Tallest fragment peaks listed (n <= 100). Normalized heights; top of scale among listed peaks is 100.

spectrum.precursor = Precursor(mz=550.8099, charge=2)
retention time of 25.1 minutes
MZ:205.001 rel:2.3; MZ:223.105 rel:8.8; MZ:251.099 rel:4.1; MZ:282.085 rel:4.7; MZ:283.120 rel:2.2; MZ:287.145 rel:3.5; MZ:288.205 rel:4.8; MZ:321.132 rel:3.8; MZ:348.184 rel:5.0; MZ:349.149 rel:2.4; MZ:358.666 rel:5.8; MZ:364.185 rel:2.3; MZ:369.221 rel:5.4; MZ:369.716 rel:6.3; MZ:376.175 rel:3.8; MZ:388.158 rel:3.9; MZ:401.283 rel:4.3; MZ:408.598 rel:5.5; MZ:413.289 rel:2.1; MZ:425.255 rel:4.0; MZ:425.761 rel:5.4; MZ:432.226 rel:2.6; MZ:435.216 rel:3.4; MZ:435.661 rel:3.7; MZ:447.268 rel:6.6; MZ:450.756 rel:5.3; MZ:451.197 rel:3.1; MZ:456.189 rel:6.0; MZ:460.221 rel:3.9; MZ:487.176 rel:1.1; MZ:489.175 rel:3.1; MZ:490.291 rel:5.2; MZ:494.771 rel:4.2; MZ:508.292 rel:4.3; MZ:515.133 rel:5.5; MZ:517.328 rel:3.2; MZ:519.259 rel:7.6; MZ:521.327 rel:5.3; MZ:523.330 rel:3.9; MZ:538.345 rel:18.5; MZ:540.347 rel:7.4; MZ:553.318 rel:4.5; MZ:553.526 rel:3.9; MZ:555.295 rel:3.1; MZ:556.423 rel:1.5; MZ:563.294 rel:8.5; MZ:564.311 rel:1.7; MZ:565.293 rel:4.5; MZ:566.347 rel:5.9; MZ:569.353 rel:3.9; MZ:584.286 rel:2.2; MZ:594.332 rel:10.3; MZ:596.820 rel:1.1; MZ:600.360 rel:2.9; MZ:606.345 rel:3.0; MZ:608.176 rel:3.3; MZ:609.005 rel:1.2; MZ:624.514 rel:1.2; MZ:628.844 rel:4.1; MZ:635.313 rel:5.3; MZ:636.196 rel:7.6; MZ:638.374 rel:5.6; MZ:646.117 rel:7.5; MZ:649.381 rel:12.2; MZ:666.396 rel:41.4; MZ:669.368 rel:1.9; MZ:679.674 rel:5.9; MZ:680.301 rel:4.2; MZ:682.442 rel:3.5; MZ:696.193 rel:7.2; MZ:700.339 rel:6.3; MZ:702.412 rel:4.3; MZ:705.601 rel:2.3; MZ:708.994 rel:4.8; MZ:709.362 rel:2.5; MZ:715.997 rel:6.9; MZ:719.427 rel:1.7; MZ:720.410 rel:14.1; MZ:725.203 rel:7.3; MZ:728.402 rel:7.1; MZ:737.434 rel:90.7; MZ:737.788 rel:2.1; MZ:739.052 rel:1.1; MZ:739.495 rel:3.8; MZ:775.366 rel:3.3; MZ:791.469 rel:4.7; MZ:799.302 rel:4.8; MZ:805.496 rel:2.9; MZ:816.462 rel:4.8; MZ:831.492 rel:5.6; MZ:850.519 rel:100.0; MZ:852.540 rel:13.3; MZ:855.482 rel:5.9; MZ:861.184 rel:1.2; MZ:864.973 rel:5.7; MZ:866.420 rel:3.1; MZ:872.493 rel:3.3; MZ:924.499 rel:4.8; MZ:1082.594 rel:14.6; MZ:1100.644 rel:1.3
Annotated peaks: 288.205 = y_2 +RI, 401.283 = y_3 +I, 538.345 = y_4 +H, 666.396 = y_5 +Q, 737.434 = y_6 +A, 369.221 = y_6(2+), 850.519 = y_7 +L, 425.761 = y_7(2+), 251.099 = b_2 +SY, 364.185 = b_3 +L, 435.216 = b_4 +A, 563.294 = b_5 +Q, 700.339 = b_6 +H, 521.327 = y_4-NH3, 649.381 = y_5-NH3, 720.410 = y_6-NH3, 223.105 = a_2, 348.184 = YLA internal
Proposed sequence: SYLAQHIRI
Confidence: 50%
Close rivals: SYLAQHLRI 50%

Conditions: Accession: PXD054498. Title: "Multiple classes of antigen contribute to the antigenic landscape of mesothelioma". This sample is of Homo sapiens origin. Conditions of this sample: material: pleural effusion cells; clinical group: epithelioid malignant pleural mesothelioma; extract: HLA class I peptides (W6/32 immunoprecipitation). Note that the peptides were measured with no protease digestion. Tandem mass spectra were obtained on Bruker Daltonics timsTOF series.